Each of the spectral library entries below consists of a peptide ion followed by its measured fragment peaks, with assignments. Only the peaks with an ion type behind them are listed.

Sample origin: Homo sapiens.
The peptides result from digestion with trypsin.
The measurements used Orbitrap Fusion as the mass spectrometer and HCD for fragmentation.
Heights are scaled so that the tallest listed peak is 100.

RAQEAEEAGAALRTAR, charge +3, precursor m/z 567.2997
175.118	93	y1
408.245	91	y8^2
508.288	45	y10^2
542.763	27	b11^2
561.631	63	precursor-NH3^3
572.805	30	y11^2
608.326	56	y12^2
672.855	31	y13^2
685.330	51	b6
736.876	48	y14^2
737.379	75	y14^2 isotope
763.378	25	b15^2
763.889	33	y15-NH3^2
772.391	43	y15^2
857.416	33	a8
885.412	100	b8
Est. probability: 99%

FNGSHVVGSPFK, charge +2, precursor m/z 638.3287
110.070	33	imm H
120.080	89	imm F
129.101	100	y1-H2O
130.085	42	y1-NH3
147.111	78	y1
209.139	10	internal HV-CO
217.133	18	internal PF-CO
237.133	13	internal HV
245.090	16	b2-NH3
245.128	16	internal PF
262.117	28	b2
294.179	30	y2
343.197	15	internal VVGS
391.232	78	y3
435.741	37	y8^2
478.265	16	y4
479.256	24	y9^2
498.766	13	y10-H2O^2
507.771	46	y10^2
515.235	16	a5
525.221	16	b5-H2O
535.283	59	y5
543.228	29	b5
564.790	59	y11^2
614.306	26	a6
629.318	45	precursor-H2O^2
629.815	74	precursor-NH3^2
634.353	69	y6
642.296	49	b6
741.365	25	b7
798.381	15	b8
867.408	25	b9-H2O
868.399	23	b9-NH3
870.475	37	y8
885.422	54	b9
1014.530	51	y10
1129.539	17	b11
Est. probability: 99%

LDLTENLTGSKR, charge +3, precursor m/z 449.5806
175.118	42	y1
187.143	31	internal LT-CO
197.129	12	internal LT-H2O
201.123	97	a2
203.103	21	internal TE-CO
213.088	7	internal TE-H2O
215.138	20	internal LT
229.117	69	b2
231.096	27	internal TE
244.092	15	internal EN
274.661	11	y5^2
345.142	13	internal TEN
388.226	11	y7^2
390.245	13	y3
430.235	11	y4-NH3
443.740	11	y8-H2O^2
447.267	53	y4
452.743	20	y8^2
458.225	9	internal LTEN
494.764	17	y9-NH3^2
503.270	53	y9^2
531.292	8	y5-NH3
548.316	100	y5
551.302	8	y10-NH3^2
559.810	21	y10^2
608.326	8	y11-H2O^2
608.817	12	y11-NH3^2
617.324	18	y11^2
617.830	21	y11^2 isotope
661.397	26	y6
758.418	13	y7-NH3
775.443	57	y7
887.451	10	y8-NH3
904.486	43	y8
1005.534	21	y9
Est. probability: 99%